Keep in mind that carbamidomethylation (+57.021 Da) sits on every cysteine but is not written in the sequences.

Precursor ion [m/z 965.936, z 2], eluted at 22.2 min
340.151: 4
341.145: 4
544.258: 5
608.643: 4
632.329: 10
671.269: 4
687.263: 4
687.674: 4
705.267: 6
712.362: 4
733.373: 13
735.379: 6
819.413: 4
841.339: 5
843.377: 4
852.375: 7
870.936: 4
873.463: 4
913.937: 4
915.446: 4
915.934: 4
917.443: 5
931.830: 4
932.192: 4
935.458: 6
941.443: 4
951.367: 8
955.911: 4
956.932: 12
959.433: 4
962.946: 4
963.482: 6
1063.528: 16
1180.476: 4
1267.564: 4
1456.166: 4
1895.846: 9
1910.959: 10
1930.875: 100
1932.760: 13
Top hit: EVEEW(diox)YTTQTEELNK [0.40]
Fragment assignments: b3-H2O 340.151, y5 632.329, b5-H2O 687.263, b5 705.267, y6 733.373, y13-NH3++ 843.377, b7-H2O 951.367, precursor-H2O++ 956.932, y9 1063.528, b9-H2O 1180.476

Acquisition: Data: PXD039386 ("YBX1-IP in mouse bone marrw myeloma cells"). The sample was taken from Mus musculus. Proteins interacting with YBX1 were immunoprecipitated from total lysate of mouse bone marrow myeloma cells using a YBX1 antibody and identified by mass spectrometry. Sample details: material: bone marrow myeloma cells; treatment: immunoprecipitation with anti-YBX1 antibody; extract: YBX1 immunoprecipitate, in-gel trypsin digest. Protease for the digest: trypsin. The spectra come from Q Exactive HF, and fragmentation was by CID.